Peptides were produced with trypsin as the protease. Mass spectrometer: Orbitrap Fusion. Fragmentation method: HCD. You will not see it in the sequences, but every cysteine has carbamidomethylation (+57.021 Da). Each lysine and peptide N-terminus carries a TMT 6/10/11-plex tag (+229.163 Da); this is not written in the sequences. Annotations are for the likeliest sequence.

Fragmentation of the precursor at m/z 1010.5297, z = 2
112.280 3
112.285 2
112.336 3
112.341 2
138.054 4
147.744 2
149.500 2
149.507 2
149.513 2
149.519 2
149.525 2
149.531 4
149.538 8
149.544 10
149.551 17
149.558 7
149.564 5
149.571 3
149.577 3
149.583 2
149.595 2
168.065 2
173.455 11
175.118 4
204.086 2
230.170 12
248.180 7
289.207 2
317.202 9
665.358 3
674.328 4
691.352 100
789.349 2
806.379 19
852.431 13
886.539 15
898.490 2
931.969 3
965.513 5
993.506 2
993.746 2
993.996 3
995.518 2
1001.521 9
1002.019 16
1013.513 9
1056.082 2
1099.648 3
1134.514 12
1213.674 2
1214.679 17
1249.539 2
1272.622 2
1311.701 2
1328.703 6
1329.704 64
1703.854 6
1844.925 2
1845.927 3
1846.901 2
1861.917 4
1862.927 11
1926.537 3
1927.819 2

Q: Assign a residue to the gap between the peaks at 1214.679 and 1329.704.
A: The match is aspartate (D): gap 115.025, residue mass 115.027.

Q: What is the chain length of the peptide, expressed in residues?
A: The peptide is 14 residues long.

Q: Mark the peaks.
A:
175.118 → y1
691.352 → y6
806.379 → y7
1134.514 → y10
1249.539 → y11
1703.854 → y13
852.431 → y13²⁺
317.202 → b1
886.539 → b4
1099.648 → b6
1214.679 → b7
1329.704 → b8
665.358 → b8²⁺
1845.927 → b13
674.328 → y6-NH3
789.349 → y7-NH3
1311.701 → b8-H2O
289.207 → a1
1001.521 → prec-H2O²⁺
1002.019 → prec-NH3²⁺
230.170 → whole tag

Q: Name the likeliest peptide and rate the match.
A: SPKDNVDDPTGNFR
Chance of being right: 99%

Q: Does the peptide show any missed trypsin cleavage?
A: Number missed: 1, directly after K3.

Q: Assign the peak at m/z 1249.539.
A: The peak at m/z 1249.539 is y11: the last 11 residues (DNVDDPTGNFR), charge 1+.

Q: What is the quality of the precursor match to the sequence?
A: Against the calculated m/z of 1010.5286, the error is +1.1 ppm.